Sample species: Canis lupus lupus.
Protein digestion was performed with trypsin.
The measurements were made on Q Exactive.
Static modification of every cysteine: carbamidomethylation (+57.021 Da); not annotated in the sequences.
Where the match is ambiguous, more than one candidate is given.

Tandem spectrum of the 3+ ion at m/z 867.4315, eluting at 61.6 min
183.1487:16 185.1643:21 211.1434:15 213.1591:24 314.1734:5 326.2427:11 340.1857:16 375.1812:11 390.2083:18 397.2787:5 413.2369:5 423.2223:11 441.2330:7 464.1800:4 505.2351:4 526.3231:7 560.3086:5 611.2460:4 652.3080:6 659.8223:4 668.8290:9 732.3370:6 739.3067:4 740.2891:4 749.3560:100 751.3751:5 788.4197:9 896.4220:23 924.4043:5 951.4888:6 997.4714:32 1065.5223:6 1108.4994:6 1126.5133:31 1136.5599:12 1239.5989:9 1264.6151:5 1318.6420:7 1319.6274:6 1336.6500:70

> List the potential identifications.
VILAEFDYNAQPLETFPFDQSR
Estimated confidence: 0.99

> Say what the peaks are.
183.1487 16 int. PL-CO
185.1643 21 a2
211.1434 15 int. PL
213.1591 24 b2
314.1734 5 unknown
326.2427 11 b3
340.1857 16 int. PLE
375.1812 11 y6^2+
390.2083 18 y3
397.2787 5 b4
413.2369 5 unknown
423.2223 11 unknown
441.2330 7 int. PLET
464.1800 4 int. DYNA
505.2351 4 y4
526.3231 7 b5
560.3086 5 unknown
611.2460 4 unknown
652.3080 6 y5
659.8223 4 y11-H2O^2+
668.8290 9 y11^2+
732.3370 6 unknown
739.3067 4 unknown
740.2891 4 unknown
749.3560 100 y6
751.3751 5 unknown
788.4197 9 b7
896.4220 23 y7
924.4043 5 unknown
951.4888 6 b8
997.4714 32 y8
1065.5223 6 b9
1108.4994 6 y9-H2O
1126.5133 31 y9
1136.5599 12 b10
1239.5989 9 y10
1264.6151 5 b11
1318.6420 7 y11-H2O
1319.6274 6 y11-NH3
1336.6500 70 y11

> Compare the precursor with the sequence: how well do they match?
The error is +5.1 ppm, given a calculated m/z of 867.4271.

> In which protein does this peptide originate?
Sulfide:quinone oxidoreductase, mitochondrial (SQOR, A0A8C0RIL1), residues 388 to 409.